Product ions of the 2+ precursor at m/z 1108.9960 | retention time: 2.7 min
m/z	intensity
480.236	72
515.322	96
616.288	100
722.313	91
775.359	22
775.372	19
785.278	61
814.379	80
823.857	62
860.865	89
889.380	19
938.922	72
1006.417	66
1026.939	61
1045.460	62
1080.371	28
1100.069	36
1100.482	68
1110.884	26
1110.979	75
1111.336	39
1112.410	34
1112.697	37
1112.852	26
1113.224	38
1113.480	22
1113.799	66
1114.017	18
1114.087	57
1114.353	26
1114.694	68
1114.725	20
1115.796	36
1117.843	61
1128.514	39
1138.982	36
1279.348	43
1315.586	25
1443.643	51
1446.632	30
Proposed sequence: GGQVHHGTQNPSQDQGNSPSGK
Reliability: toss-up
Marked peaks: {"616.288": "b6", "722.313": "b14^2+", "1026.939": "b21-H2O^2+", "1100.482": "precursor-NH3^2+", "1315.586": "y13", "1443.643": "b14"}

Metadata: Sample details: organism: Macaca fascicularis; material: sperm. Digestion enzyme: trypsin. Data acquired on timsTOF Pro.